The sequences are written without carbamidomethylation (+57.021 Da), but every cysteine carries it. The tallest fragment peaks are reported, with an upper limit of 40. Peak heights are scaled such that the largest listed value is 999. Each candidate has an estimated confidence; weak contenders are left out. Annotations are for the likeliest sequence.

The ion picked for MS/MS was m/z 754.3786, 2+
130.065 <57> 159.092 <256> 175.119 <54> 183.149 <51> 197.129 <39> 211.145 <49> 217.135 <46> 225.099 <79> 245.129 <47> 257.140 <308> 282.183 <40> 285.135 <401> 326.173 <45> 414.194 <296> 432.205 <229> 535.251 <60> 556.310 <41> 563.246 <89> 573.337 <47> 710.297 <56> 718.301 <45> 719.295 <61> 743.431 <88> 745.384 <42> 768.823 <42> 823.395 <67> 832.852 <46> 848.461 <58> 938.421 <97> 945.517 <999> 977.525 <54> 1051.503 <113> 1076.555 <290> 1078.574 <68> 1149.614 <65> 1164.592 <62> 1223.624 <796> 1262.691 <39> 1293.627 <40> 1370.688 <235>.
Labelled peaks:
* 175.12 = y1+
* 183.15 = PL-CO internal
* 211.15 = PL internal
* 245.13 = y2-NH3+
* 257.14 = a2+
* 282.18 = APL internal
* 285.14 = b2+
* 414.19 = b3-H2O+
* 432.21 = b3+
* 535.25 = a4+
* 556.31 = y5-NH3+
* 563.25 = b4+
* 573.34 = y5+
* 745.38 = precursor-H2O++
* 848.46 = y8+
* 945.52 = y9+
* 1076.56 = y10+
* 1223.62 = y11+
* 1370.69 = y12+
Best hit: HFFMPGFAPLTSR [high]
Modifications: none; Molecular formula: C72H102N18O16S; Monoisotopic mass: 1506.7442 Da; Precursor mass error: -1.0 ppm; Share of listed intensity explained: 74%; Bond coverage: 7 of 12; Observed mass: 1506.743 Da; Stretches of unproven order: G6-A8, P9-S12

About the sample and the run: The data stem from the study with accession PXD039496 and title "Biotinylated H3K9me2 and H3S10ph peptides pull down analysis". Taxonomy: Mus musculus. Conditions of this sample: strain: EGFP-SSC cell line; material: spermatogonial stem cell lysate; time: 48 h differentiation co-culture; extract: biotin-streptavidin peptide pull-down, on-bead digest. Enzyme: trypsin. What were the spectra measured on? Orbitrap Fusion Lumos. Peaks come from MaxQuant's processed lists, in which most multiply charged fragments are given as 1+.